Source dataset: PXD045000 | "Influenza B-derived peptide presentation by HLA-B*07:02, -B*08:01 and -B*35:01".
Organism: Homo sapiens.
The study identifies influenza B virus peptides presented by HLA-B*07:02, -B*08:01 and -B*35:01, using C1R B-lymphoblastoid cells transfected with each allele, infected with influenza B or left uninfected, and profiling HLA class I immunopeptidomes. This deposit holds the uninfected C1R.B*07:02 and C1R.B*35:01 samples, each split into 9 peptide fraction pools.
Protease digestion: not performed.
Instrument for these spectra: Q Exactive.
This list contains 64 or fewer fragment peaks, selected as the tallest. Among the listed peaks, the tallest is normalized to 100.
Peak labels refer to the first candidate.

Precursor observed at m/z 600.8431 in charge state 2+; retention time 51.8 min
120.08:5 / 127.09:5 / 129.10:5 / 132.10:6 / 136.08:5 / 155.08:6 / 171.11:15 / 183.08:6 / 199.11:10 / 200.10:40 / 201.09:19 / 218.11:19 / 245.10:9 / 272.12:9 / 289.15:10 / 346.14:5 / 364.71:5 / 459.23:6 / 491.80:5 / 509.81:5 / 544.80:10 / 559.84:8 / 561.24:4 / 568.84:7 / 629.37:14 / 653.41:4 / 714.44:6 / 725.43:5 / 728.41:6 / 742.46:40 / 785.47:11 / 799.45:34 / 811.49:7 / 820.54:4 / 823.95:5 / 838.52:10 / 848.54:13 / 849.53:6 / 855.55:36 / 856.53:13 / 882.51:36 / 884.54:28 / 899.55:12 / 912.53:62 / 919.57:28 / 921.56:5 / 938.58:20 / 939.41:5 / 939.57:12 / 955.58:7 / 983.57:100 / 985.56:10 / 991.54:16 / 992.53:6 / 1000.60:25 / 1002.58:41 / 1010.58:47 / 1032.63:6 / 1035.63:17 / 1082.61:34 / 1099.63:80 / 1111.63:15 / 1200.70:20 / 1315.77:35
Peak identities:
m/z 218.11: y2
m/z 289.15: y3
m/z 629.37: y6
m/z 742.46: y7
m/z 855.55: y8
m/z 1002.58: y9
m/z 1099.63: y10
m/z 199.11: b2
m/z 346.14: b3
m/z 459.23: b4
m/z 728.41: b6
m/z 364.71: b6²⁺
m/z 799.45: b7
m/z 912.53: b8
m/z 983.57: b9
m/z 1111.63: b10
m/z 200.10: y2-H2O
m/z 201.09: y2-NH3
m/z 272.12: y3-NH3
m/z 725.43: y7-NH3
m/z 838.52: y8-NH3
m/z 938.58: y9-CH4SO
m/z 985.56: y9-NH3
m/z 1035.63: y10-CH4SO
m/z 1082.61: y10-NH3
m/z 848.54: b8-CH4SO
m/z 919.57: b9-CH4SO
m/z 171.11: a2
m/z 884.54: a8
m/z 955.58: a9
m/z 568.84: prec-CH4SO²⁺
m/z 245.10: int. PM[+15.9949]
Peptide call: TPM[+15.9949]LLRALAQA
Assignment confidence: 0.99
PTMs: oxidation on M3; Elemental formula: C52H93N15O15S; Calculated monoisotopic mass: 1199.6696 Da; Error: +1.7 ppm; Intensity explained: 68%; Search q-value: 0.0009